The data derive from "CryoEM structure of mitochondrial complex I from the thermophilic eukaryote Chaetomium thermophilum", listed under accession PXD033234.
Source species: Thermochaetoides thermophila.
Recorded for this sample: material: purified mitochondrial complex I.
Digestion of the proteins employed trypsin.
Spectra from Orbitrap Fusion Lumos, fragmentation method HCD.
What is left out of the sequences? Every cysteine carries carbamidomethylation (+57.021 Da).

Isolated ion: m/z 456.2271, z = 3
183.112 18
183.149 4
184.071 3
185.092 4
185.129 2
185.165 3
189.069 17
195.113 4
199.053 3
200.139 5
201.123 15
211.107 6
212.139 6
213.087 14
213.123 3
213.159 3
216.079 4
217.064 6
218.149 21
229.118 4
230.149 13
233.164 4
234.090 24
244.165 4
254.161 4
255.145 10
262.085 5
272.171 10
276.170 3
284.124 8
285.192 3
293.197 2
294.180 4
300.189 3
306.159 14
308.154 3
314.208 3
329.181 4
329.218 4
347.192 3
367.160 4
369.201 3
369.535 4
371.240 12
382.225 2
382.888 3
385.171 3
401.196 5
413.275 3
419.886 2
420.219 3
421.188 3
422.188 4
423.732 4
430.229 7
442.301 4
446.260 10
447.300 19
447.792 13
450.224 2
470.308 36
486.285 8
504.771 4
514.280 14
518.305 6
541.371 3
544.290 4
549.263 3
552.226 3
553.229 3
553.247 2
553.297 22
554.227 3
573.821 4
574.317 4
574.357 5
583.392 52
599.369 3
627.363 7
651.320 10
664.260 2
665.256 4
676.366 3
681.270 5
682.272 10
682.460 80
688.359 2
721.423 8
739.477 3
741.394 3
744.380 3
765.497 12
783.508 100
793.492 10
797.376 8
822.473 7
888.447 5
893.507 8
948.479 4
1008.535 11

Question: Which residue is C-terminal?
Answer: K, that is, lysine.

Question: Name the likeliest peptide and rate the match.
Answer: CTPDATFKVEAK - 99%

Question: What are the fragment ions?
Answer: a2 = 234.090, y10(2+) = 553.297, y2 = 218.149, y2-NH3 = 201.123, y9 = 1008.535, y4 = 446.260, y6 = 721.423, y8 = 893.507, y7 = 822.473, b2 = 262.085, y5 = 574.357, y2-H2O = 200.139, y9(2+) = 504.771, y10(3+) M+1 = 369.535, y10-H2O(2+) = 544.290, y3-H2O = 329.181, y10(3+) = 369.201, y3 = 347.192, p-H2O(3+) = 450.224
Likely interfering peptide: KTVLVVPR [z=2] - b2 = 230.149, y2 = 272.171, b3 = 329.218, y3 = 371.240, b4 = 442.301, y4 = 470.308, b5 = 541.371, y5 = 583.392, y6 = 682.460, y7 = 783.508